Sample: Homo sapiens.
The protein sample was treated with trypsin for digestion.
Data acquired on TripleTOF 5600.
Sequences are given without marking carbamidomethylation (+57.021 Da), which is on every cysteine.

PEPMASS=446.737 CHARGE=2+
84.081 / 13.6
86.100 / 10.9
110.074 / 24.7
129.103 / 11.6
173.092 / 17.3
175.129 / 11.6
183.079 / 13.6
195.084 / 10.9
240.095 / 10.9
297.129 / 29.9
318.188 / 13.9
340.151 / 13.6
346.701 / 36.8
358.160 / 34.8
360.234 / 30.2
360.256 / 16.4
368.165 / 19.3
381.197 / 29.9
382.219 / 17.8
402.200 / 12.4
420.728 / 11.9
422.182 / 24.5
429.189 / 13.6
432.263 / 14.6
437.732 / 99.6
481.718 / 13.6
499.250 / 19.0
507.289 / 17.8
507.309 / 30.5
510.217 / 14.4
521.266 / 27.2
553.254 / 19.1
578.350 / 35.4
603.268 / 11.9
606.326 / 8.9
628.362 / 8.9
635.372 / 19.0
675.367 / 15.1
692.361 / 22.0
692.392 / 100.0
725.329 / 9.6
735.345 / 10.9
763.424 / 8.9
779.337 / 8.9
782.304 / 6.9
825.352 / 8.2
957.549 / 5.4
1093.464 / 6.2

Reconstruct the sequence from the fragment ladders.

A neutral mass of 891.459 Da follows from the precursor at m/z 446.737 with charge 2+.

The y ladder begins at 19.018 (water plus a proton) and is read from the C-terminus:
y ion 360.234: +341.216 = a gap, not read here
y ion 507.309: +147.075 = F
y ion 578.350: +71.041 = A
y ion 635.372: +57.022 = G
y ion 692.392: +57.020 = G
y ion 763.424: +71.032 = A
From the last y ion to the intact peptide (MH+): 129.04 = E

Putting the steps together: EAGGAF(341.216 Da). This is not a full sequence.

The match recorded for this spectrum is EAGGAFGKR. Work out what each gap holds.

Gap 341.216 -> GKR (341.218)
Peptide mass: 891.456 Da (calculated).

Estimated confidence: very strong
Marked peaks: [(692.392, "y7"), (437.732, "prec-H2O++"), (346.701, "y7++"), (578.350, "y5"), (507.309, "y4"), (360.234, "y3"), (368.165, "b5-H2O"), (635.372, "y6"), (382.219, "y8++"), (173.092, "a2"), (675.367, "y7-NH3"), (318.188, "y6++"), (84.081, "K-NH3 immonium"), (183.079, "b2-H2O"), (240.095, "b3-H2O"), (763.424, "y8")]